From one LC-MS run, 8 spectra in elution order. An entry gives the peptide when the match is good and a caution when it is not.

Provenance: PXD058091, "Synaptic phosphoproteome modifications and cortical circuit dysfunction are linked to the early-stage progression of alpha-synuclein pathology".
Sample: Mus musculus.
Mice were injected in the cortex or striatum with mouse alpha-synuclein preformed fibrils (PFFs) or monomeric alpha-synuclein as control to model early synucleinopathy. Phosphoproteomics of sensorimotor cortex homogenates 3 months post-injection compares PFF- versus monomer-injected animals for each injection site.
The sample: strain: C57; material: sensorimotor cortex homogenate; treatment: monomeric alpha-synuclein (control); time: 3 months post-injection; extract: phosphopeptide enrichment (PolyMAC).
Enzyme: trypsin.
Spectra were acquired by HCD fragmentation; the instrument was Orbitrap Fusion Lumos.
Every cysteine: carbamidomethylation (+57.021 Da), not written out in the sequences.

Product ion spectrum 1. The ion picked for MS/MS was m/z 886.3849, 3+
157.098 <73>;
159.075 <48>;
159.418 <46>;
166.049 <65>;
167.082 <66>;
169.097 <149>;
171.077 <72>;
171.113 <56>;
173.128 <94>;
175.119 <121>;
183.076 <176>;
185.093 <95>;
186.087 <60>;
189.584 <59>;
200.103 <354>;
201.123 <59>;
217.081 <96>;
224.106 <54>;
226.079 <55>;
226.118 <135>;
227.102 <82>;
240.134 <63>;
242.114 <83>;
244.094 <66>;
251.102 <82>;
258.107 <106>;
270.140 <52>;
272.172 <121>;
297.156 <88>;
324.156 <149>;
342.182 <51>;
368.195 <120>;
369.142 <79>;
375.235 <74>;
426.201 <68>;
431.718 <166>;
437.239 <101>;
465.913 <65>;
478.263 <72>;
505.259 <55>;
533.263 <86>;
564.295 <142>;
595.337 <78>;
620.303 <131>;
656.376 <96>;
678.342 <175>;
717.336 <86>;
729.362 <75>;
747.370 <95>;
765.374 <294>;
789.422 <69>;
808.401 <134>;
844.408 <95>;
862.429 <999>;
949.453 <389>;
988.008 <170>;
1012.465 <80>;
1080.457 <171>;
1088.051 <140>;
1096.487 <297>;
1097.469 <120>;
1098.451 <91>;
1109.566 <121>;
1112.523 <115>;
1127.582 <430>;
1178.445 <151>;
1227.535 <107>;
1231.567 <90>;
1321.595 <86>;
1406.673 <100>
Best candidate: AQPAPPELNS[Phospho]ESEDYSPSSSETVR
Est. probability: 0.45
Close rivals: AQPAPPELNSES[Phospho]EDYSPSSSETVR (confidence 0.45)
Protein: Serine/threonine-protein kinase DCLK1 (Dclk1, Q9JLM8); Protein's organism: Mus musculus
Assignments under the best match:
  862.43 y8
  949.45 y9
  200.10 b2
  1096.49 y20-98^2
  765.37 y7
  183.08 b2-17
  678.34 y6
  431.72 y8^2
  169.10 internal PA
  324.16 internal PPE
  226.12 internal QP
  175.12 y1
  368.20 b4
  1112.52 y10
  437.24 internal PPEL
  217.08 internal ES
  747.37 y7-18
  185.09 internal SP
  844.41 y8-18
  173.13 internal TV-28
  297.16 b3
  251.10 internal YS
  227.10 internal PE
  375.24 y3
  157.10 internal SP-28
  167.08 internal SP-18
  201.12 internal TV

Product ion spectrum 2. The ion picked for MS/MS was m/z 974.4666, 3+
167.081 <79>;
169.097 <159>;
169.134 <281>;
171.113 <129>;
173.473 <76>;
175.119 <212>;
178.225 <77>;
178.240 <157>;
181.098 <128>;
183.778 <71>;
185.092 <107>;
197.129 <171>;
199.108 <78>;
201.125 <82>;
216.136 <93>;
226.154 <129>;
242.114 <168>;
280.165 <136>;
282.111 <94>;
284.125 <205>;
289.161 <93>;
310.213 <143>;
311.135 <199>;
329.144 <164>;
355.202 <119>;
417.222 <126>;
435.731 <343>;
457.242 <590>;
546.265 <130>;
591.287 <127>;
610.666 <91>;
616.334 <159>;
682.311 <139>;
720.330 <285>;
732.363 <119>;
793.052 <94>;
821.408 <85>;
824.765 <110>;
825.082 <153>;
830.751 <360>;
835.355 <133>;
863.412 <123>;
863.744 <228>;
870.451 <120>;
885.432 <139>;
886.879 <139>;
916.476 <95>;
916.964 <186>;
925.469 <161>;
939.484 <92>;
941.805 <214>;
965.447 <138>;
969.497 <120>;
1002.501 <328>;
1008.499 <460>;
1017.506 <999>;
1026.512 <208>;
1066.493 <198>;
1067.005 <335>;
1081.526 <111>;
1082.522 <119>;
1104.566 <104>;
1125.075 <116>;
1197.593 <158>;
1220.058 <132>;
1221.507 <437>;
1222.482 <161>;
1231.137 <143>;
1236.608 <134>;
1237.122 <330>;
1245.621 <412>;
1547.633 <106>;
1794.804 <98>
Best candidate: GLYPGSSKPSPIYISSYSS[Phospho]PAREQNR
Est. probability: 0.90
Modified residues: phosphorylation on S19; Elemental formula: C125H194N35O44P; Error: +0.8 ppm; Protein: Plakophilin-4 (Pkp4, Q68FH0); Protein's organism: Mus musculus
Assignments:
  1017.51 y18-98^2
  457.24 internal PGSSK
  1245.62 y23-98^2
  435.73 y7^2
  863.74 y23^3 iso1
  941.81 p-98^3
  175.12 y1
  1026.51 y9-98
  1066.49 y18^2
  242.11 internal PGS
  329.14 internal PGSS
  925.47 y16-98^2
  965.45 y16-18^2
  546.27 y4
  171.11 b2
  417.22 y3
  863.41 y23^3
  870.45 y7
  1125.08 y20-98^2
  289.16 y2
  939.48 y8-98

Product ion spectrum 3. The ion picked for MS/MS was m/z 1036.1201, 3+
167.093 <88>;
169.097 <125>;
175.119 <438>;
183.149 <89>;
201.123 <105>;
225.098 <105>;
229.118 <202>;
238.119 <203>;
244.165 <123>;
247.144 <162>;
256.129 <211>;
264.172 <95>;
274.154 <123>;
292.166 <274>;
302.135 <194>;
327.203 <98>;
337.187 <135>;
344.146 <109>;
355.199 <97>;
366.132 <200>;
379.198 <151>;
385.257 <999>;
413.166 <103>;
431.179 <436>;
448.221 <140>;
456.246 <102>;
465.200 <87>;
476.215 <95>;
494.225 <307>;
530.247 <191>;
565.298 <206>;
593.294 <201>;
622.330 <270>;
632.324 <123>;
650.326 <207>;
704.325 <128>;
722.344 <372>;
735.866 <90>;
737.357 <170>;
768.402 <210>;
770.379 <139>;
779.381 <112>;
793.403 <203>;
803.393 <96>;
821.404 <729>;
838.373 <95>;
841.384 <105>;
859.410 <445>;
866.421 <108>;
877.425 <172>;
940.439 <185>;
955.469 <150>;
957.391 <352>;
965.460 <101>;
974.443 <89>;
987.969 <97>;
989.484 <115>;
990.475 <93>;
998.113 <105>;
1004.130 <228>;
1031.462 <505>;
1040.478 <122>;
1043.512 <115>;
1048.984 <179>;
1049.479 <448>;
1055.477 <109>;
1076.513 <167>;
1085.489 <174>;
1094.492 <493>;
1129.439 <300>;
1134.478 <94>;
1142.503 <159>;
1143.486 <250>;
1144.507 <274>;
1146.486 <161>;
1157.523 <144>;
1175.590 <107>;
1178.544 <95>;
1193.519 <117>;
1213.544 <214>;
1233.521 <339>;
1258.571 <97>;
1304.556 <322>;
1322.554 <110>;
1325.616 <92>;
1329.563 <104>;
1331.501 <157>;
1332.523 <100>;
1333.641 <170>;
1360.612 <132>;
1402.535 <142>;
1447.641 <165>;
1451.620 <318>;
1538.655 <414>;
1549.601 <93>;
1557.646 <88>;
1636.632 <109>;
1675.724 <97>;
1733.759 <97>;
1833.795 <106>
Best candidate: KYSDVEVPASVTGHSFASDGDSGT[Phospho]CSPLR
Est. probability: 0.45
Close rivals: KYSDVEVPASVTGHSFASDGDSGTCS[Phospho]PLR (confidence 0.40); KYSDVEVPASVTGHSFASDGDS[Phospho]GTCSPLR (confidence 0.15)
Protein: Alpha-adducin (Add1, Q9QYC0); Protein's organism: Mus musculus
Assignments under the best match:
  385.26 y3
  821.40 b7
  1031.46 y10-98
  1094.49 y22-98^2
  859.41 y8-98
  175.12 y1
  431.18 internal SDVE
  1538.66 y15-98
  722.34 b6
  957.39 y8
  1233.52 y12-98
  1304.56 y13-98
  1451.62 y14-98
  494.23 b4
  1129.44 y10
  292.17 b2
  1143.49 y22^2
  256.13 internal PAS
  565.30 a5
  238.12 internal PAS-18
  229.12 internal VE
  593.29 b5
  366.13 internal YSD
  302.14 internal SDV
  530.25 b10-17^2
  1146.49 y11-98
  1331.50 y12
  379.20 b3
  1402.54 y13
  770.38 b15-18^2
  704.33 b6-18
  169.10 internal PA
  274.15 b2-18
  632.32 y5
  989.48 b9
  779.38 b15^2
  1636.63 y15
  344.15 internal DVE
  1175.59 b11
  1833.80 y18-98
  201.12 internal VT
  225.10 internal HS
  456.25 internal PASVT
  355.20 internal VPAS
  1675.72 y16-98
  803.39 b7-18
  264.17 a2
  476.22 b4-18
  1134.48 y22-18^2
  1549.60 y14
  735.87 b14^2
  974.44 y9-98
  465.20 internal YSDV

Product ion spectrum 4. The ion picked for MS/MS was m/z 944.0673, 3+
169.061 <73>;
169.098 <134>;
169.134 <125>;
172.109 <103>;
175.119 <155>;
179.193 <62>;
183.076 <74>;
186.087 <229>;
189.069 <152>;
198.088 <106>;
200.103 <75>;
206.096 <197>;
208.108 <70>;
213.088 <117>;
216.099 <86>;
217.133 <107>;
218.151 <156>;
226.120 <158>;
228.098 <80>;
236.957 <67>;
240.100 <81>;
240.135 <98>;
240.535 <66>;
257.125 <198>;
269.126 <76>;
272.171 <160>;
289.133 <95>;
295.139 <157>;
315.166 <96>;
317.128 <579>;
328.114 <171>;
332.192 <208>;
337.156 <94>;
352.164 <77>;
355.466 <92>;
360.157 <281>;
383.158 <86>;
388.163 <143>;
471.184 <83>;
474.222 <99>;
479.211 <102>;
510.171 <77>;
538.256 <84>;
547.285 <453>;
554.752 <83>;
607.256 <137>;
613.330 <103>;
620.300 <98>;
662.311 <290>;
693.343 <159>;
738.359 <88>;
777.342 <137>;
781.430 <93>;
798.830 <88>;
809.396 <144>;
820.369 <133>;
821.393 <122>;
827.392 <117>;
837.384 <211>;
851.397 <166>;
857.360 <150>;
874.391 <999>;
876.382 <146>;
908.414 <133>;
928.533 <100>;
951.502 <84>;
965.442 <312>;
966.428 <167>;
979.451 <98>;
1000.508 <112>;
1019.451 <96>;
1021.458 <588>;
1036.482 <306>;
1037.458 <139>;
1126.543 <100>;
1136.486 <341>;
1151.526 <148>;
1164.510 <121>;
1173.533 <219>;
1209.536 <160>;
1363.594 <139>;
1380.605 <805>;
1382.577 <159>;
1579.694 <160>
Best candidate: MGQAGS[Phospho]TISNSHAQPFDFPDDSQNAK
Est. probability: 0.30
Close rivals: MGQAGST[Phospho]ISNSHAQPFDFPDDSQNAK (confidence 0.25); MGQAGSTIS[Phospho]NSHAQPFDFPDDSQNAK (confidence 0.25); MGQAGSTISNS[Phospho]HAQPFDFPDDSQNAK (confidence 0.15)
Protein: Gap junction alpha-1 protein (Gja1, P23242); Protein's organism: Mus musculus
Assignments under the best match:
  874.39 y8
  1380.61 y12
  1021.46 y9
  317.13 b3
  547.29 y5
  1136.49 y10
  662.31 y6
  360.16 internal PFD
  332.19 y3
  257.13 internal GQA
  328.11 internal PDD
  1579.69 y14
  218.15 y2
  189.07 b2
  857.36 y8-17
  388.16 b4
  1363.59 y12-17
  777.34 y7
  315.17 y3-17
  289.13 a3

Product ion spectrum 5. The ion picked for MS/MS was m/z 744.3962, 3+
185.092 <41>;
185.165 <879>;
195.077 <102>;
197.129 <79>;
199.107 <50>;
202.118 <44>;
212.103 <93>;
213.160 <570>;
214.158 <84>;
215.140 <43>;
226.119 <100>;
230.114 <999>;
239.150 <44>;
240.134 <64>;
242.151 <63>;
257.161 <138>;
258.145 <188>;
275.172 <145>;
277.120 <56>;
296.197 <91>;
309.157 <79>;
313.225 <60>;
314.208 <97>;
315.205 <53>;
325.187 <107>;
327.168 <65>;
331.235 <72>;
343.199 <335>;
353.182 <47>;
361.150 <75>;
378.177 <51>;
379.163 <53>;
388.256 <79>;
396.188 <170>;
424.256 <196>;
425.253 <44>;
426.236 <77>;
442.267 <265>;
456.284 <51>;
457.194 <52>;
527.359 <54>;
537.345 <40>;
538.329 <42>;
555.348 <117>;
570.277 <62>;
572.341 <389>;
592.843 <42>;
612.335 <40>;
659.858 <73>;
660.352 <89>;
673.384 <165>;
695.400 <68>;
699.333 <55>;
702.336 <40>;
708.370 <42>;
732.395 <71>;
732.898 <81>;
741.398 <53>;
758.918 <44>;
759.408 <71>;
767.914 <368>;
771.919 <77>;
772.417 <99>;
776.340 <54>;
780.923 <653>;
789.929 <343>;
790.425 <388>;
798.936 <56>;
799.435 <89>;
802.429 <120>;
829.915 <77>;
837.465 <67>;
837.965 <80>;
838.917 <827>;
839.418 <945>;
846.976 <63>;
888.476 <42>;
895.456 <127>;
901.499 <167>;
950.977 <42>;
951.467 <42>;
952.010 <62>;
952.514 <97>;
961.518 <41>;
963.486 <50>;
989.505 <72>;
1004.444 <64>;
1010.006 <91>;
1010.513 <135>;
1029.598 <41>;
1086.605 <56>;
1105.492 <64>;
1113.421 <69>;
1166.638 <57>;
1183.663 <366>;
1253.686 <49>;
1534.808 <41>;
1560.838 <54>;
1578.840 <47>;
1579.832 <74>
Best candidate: VITQIPGATS[Phospho]PGKVETPSLQK
Est. probability: 0.85
Close rivals: VITQIPGAT[Phospho]SPGKVETPSLQK (confidence 0.10)
Modified residues: phosphorylation on S10; Elemental formula: C95H164N25O34P; Error: +2.6 ppm; Protein: G protein-regulated inducer of neurite outgrowth 1 (Gprin1, Q3UNH4); Protein's organism: Mus musculus
Assignments under the best match:
  230.11 internal TQ
  839.42 y16^2 iso1
  185.17 a2
  838.92 y16^2
  213.16 b2
  572.34 y5
  790.43 y16-98^2 iso1
  1183.66 y11
  789.93 y16-98^2
  343.20 internal ITQ
  442.27 b4
  424.26 b4-18
  258.15 y2-17
  901.50 y8
  673.38 y6
  275.17 y2
  257.16 y2-18
  1010.51 y19^2 iso1
  895.46 y17^2
  802.43 y7
  555.35 b5
  325.19 internal ITQ-18
  226.12 internal PGA
  314.21 b3
  212.10 internal TQ-18
  1010.01 y19^2
  296.20 b3-18
  197.13 internal IT-18
  388.26 y3
  426.24 internal PSLQ
  829.92 y16-18^2
  1579.83 y16-98 iso1
  327.17 internal PGAT
  242.15 internal QI
  1166.64 y11-17
  1086.61 y10
  527.36 a5
  741.40 y15-98^2
  456.28 internal ITQI
  199.11 internal TP
  1578.84 y16-98
  202.12 internal TQ-28
  215.14 internal IT
  538.33 b5-17
  950.98 y18-17^2
  185.09 internal PS
  1029.60 y9
  537.35 b5-18
  612.34 internal PGKVET

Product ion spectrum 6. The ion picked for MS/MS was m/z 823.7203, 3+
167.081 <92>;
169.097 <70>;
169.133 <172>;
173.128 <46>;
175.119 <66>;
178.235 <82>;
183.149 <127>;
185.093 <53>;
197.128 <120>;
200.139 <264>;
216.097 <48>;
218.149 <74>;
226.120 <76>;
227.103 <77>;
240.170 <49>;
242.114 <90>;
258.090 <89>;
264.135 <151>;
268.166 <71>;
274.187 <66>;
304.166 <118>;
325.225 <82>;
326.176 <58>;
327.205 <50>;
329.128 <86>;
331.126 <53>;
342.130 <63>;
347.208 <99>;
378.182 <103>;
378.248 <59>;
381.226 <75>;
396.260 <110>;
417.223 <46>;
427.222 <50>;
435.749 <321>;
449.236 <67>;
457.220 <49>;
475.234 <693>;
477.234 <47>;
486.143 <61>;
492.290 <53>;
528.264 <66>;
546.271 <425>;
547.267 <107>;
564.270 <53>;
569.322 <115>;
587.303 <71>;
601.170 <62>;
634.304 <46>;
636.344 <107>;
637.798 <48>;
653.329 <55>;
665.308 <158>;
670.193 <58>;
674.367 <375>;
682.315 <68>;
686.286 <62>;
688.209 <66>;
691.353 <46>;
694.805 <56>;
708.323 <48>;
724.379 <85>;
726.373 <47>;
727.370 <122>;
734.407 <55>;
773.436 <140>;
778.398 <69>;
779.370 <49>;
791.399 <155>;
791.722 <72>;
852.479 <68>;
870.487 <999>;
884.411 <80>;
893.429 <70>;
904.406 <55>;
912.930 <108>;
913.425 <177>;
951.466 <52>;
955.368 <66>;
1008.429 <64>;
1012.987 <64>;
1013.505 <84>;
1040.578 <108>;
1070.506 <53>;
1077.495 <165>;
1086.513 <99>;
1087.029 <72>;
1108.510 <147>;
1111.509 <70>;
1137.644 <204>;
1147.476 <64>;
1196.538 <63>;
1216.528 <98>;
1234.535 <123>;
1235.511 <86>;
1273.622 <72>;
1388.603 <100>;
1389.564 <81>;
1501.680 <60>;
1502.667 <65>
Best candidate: AKFSIGSDEDDS[Phospho]PGLPVKAPCAK
Est. probability: 0.60
Close rivals: AKFSIGS[Phospho]DEDDSPGLPVKAPCAK (confidence 0.30); AKFS[Phospho]IGSDEDDSPGLPVKAPCAK (confidence 0.10)
Protein: Anion exchange protein 3 (Slc4a3, P16283); Protein's organism: Mus musculus
Assignments under the best match:
  870.49 y8
  475.23 y4
  546.27 y5
  674.37 y6
  435.75 y8^2
  200.14 b2
  1137.64 y11
  913.43 y18-98^2 iso1
  169.13 internal PV-28
  773.44 y7
  1234.54 b12-98
  197.13 internal PV
  569.32 y11^2
  396.26 internal PVKA
  912.93 y18-98^2
  378.18 y3
  1388.60 b14-98
  347.21 b3
  1086.51 y21-98^2
  258.09 internal PC
  329.13 internal APC
  325.23 internal PVK
  884.41 y17-98^2
  218.15 y2
  268.17 internal PGL
  169.10 internal AP
  1012.99 y20-98^2
  1501.68 b15-98
  694.81 b14-98^2
  492.29 y9^2
  457.22 y4-18
  708.32 y20^3

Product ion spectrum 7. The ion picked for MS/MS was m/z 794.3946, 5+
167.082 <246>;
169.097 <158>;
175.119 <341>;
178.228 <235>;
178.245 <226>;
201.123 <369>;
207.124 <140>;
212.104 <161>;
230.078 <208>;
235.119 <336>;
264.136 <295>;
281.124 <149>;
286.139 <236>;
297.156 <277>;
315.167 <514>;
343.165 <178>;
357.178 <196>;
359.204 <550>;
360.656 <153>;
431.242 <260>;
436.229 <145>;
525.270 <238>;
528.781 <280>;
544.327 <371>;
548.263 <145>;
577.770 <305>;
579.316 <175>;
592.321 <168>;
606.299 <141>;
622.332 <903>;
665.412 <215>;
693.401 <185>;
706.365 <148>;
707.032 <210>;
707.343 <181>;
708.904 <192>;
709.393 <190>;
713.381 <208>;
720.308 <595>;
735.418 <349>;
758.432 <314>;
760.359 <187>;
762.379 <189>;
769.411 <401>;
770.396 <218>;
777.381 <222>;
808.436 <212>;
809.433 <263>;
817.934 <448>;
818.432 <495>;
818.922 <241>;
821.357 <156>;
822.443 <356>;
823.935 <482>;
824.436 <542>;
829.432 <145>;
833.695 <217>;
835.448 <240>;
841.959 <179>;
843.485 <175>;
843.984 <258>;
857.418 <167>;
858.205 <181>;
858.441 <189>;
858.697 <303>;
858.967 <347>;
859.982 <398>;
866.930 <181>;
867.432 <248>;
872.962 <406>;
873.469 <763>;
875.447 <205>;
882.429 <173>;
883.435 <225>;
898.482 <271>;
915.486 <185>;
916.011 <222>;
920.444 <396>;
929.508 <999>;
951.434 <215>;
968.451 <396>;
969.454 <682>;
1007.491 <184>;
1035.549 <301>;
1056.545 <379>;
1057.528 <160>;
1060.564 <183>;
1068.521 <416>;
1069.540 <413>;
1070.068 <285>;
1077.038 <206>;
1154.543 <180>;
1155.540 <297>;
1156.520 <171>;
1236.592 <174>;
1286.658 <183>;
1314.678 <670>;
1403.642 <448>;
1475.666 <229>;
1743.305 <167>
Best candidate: GDGLVAPRPGSVAHPPHVIPNS[Phospho]PPSTPVPHSLPPS[Phospho]PSR
Est. probability: 0.90
Modified residues: phosphorylation on S22 and phosphorylation on S35; Elemental formula: C170H269N51O55P2; Error: +1.8 ppm
Assignments:
  929.51 b19^2
  622.33 y6-98
  873.47 b18^2 iso1
  1314.68 b14
  720.31 y6
  359.20 y3
  315.17 a4
  818.43 y16-98^2 iso1
  817.93 y16-98^2
  872.96 b18^2
  769.41 y15-98^2
  1056.55 y10-98
  544.33 internal PPHVI
  822.44 y8-98
  735.42 y7-98
  175.12 y1
  577.77 y10^2
  528.78 y10-98^2
  431.24 internal PPHV
  867.43 y16^2 iso1
  525.27 y5-98
  286.14 internal DGL
  230.08 b3
  866.93 y16^2
  1154.54 y10
  343.17 b4
  579.32 internal PPSTPV
  1236.59 y11-17
  592.32 b7-18
  360.66 y6^2
  706.37 b15^2

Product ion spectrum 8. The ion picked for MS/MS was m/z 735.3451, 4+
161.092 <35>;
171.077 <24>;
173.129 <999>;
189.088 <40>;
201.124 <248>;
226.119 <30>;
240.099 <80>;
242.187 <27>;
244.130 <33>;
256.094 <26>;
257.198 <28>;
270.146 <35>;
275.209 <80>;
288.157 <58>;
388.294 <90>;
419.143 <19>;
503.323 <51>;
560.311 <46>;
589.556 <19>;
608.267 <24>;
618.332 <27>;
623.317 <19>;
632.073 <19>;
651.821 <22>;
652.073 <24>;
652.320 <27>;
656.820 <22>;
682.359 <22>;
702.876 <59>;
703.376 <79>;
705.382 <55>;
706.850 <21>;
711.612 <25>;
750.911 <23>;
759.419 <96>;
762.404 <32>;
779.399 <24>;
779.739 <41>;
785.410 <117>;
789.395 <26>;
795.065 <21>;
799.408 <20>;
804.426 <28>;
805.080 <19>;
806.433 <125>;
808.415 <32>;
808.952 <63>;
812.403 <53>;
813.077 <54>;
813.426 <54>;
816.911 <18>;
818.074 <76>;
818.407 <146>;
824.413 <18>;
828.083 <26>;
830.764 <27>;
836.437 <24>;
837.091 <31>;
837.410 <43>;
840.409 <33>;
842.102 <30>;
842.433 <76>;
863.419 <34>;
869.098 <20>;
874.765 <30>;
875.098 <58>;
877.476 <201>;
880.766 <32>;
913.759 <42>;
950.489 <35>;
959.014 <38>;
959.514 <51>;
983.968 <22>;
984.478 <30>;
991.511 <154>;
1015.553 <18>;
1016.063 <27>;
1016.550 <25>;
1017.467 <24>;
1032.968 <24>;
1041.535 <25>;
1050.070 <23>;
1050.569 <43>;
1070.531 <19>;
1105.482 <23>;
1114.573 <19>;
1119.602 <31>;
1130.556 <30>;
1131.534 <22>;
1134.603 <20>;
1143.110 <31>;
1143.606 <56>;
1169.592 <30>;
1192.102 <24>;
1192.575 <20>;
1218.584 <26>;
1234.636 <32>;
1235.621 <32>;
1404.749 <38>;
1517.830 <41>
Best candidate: SLSTS[Phospho]GES[Phospho]LYHVLGLDKNATSDDIKK
Est. probability: 0.50
Close rivals: SLST[Phospho]SGES[Phospho]LYHVLGLDKNATSDDIKK (confidence 0.30); SLS[Phospho]TSGES[Phospho]LYHVLGLDKNATSDDIKK (confidence 0.15)
Protein: DnaJ homolog subfamily C member 5 (Dnajc5, P60904); Protein's organism: Mus musculus
Assignments under the best match:
  173.13 a2
  201.12 b2
  877.48 y8
  991.51 y9
  806.43 y7
  759.42 y14^2
  388.29 y3
  275.21 y2
  703.38 y13^2 iso1
  808.95 y15^2
  702.88 y13^2
  288.16 b3
  1143.61 y21-98^2 iso1
  705.38 y6
  959.51 y17^2 iso1
  503.32 y4
  560.31 y10^2
  1050.57 y19-98^2 iso1
  1517.83 y14
  189.09 internal ST
  959.01 y17^2
  1404.75 y13
  161.09 internal ST-28
  270.15 b3-18
  244.13 internal DK
  1234.64 y11
  1143.11 y21-98^2
  1119.60 y10
  257.20 y2-18
  1016.06 y18^2 iso1
  242.19 internal IK
  789.40 y7-17
  171.08 internal ST-18
  1192.10 y21^2
  1050.07 y19-98^2
  750.91 y14-17^2
  795.07 y21^3
  419.14 internal TSDD
  1015.55 y18^2